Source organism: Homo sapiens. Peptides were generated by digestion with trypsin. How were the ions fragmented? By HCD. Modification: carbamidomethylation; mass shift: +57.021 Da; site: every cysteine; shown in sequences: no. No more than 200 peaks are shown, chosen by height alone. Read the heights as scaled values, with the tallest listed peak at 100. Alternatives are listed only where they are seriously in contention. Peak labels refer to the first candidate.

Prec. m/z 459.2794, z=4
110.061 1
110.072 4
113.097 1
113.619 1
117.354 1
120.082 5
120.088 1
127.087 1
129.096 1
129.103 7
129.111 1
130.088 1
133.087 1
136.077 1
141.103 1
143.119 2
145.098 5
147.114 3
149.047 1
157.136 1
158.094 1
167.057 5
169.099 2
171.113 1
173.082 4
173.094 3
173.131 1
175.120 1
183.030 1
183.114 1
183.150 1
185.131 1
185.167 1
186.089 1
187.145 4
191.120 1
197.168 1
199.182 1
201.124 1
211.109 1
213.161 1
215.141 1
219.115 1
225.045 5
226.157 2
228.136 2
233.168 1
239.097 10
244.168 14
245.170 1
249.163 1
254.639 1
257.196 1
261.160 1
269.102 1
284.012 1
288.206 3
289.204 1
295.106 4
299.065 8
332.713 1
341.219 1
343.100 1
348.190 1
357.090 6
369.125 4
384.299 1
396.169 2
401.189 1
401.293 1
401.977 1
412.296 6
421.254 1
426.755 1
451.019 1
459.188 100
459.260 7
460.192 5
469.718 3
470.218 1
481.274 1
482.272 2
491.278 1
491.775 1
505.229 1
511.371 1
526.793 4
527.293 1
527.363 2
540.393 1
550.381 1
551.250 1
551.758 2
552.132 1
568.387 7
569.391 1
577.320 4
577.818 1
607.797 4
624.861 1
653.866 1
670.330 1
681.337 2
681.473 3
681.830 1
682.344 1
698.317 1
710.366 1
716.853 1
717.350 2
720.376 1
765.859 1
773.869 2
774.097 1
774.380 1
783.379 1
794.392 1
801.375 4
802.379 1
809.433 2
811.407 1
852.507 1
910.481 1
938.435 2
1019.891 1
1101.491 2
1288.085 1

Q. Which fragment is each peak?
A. y1 147.114, y2 244.168, y5 527.363, y6^2 332.713, y8 852.507, y8^2 426.755, y9^2 491.278, y10^2 526.793, y11^2 577.320, b4 412.296, b5 511.371, b6 568.387, b7 681.473, y1-18 129.103, y1-17 130.088, y2-18 226.157, y9-18^2 482.272, y12-18^2 624.861, y13-17^2 653.866, b3-18^2 141.103, b6-18 550.381, a4 384.299, a6 540.393, ALVG internal 341.219, H immonium 110.072, y2 iso1 245.170, y10^2 iso1 527.293, b6 iso1 569.391, y11^2 iso1 577.818

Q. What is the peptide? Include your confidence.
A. KVALVGLTAETSHALVPK (high, 99%)

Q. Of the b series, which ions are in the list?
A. b4, b5, b6 and b7.

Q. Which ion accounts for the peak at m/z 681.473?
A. The signal at m/z 681.473 is annotated b7: the first 7 residues (KVALVGL), charge 1+.

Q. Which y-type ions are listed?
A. y1, y2, y5, y6, y8, y9, y10 and y11.